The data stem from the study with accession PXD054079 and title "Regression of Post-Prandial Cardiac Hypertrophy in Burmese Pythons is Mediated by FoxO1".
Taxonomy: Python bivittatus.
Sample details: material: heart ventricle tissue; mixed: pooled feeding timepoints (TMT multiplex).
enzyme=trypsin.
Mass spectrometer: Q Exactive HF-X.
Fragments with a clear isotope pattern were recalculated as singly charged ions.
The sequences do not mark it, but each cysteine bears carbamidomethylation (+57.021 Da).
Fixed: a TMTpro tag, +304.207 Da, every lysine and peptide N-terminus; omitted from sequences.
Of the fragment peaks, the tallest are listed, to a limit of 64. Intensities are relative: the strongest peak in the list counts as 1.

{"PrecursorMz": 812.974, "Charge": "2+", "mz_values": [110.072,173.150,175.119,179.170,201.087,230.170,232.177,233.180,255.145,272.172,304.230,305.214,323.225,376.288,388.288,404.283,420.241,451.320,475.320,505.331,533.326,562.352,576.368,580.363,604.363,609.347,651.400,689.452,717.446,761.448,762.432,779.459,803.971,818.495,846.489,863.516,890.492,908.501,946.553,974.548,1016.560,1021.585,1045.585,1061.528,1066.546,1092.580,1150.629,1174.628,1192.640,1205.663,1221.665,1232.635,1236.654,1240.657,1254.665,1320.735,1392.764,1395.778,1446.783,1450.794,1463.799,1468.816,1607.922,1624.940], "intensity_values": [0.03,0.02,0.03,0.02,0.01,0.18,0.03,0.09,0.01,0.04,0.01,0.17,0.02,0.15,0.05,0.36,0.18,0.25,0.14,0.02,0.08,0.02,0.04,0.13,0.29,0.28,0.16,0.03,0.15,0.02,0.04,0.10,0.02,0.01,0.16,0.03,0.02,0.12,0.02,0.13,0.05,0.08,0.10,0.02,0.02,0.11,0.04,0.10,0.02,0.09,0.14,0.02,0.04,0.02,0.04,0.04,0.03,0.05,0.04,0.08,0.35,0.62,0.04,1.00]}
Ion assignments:
| m/z | ion |
|---|---|
| 201.087 | internal-AE |
| 305.214 | intact tag |
| 376.288 | a1 |
| 404.283 | b1 |
| 451.320 | y1 |
| 475.320 | b2 |
| 562.352 | y2-H2O |
| 576.368 | a3 |
| 580.363 | y2 |
| 604.363 | b3 |
| 651.400 | y3 |
| 689.452 | a4 |
| 717.446 | b4 |
| 761.448 | y4-H2O |
| 762.432 | y4-NH3 |
| 779.459 | y4 |
| 803.971 | parent-H2O++ |
| 818.495 | a5 |
| 846.489 | b5 |
| 890.492 | y5-H2O |
| 908.501 | y5 |
| 946.553 | a6 |
| 974.548 | b6 |
| 1021.585 | y6 |
| 1045.585 | b7 |
| 1150.629 | y7 |
| 1174.628 | b8 |
| 1221.665 | y8 |
| 1624.940 | parent |
Best hit: VAEIEQAEK (high, 99%)
Modifications: only the fixed ones
Calculated mass: 1623.9329 Da
Share of listed intensity explained: 59%
Backbone bonds with an ion: 8 of 8
Precursor neutral mass: 1623.933 Da
Order not shown by the fragments: none